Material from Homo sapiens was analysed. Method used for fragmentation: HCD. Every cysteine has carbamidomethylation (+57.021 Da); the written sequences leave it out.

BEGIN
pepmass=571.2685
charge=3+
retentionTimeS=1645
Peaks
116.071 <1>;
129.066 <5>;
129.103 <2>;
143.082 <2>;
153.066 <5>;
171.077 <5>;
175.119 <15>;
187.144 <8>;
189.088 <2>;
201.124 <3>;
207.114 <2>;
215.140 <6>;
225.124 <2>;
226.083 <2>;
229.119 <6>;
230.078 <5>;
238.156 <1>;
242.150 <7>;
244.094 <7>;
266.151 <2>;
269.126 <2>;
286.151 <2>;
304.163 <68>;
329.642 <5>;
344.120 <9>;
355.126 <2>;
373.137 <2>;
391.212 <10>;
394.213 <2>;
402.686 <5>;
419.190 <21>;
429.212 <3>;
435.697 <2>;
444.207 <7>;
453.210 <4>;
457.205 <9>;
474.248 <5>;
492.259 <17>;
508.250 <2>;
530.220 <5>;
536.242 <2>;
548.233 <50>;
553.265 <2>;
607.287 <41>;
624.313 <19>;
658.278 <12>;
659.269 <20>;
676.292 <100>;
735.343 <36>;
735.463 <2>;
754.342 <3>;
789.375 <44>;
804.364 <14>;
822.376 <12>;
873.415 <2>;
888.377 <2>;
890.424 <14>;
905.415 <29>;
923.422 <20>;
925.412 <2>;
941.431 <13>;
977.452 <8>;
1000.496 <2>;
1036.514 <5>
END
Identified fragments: 171.077 [internal ST-H2O]; 175.119 [y1]; 187.144 [internal TL-CO]; 189.088 [internal ST]; 215.140 [internal TL]; 242.150 [internal LQ]; 244.094 [internal DQ]; 286.151 [y2-H2O]; 304.163 [y2]; 329.642 [y5-H2O 2+]; 355.126 [internal QED-H2O]; 373.137 [internal QED]; 391.212 [b3]; 402.686 [b7-H2O 2+]; 419.190 [y3]; 453.210 [b8-H2O 2+]; 474.248 [b4-H2O]; 492.259 [b4]; 530.220 [y4-H2O]; 548.233 [y4]; 553.265 [y9 2+]; 607.287 [b5]; 658.278 [y5-H2O]; 659.269 [y5-NH3]; 676.292 [y5]; 735.343 [b6]; 789.375 [y6]; 804.364 [b7-H2O]; 822.376 [b7]; 890.424 [y7]; 905.415 [b8-H2O]; 923.422 [b8]; 977.452 [y8]; 1036.514 [b9]
Peptide: RSFTDQSTLQEDER (secure, 99%)
Mods: none
Formula: C69H110N22O29
Monoisotopic mass: 1710.7809 Da
Error: +1.6 ppm
Bond coverage: 11 of 13
From protein: Receptor-type tyrosine-protein phosphatase U (PTPRU, Q92729)
Residues the ladder does not order: R1-F3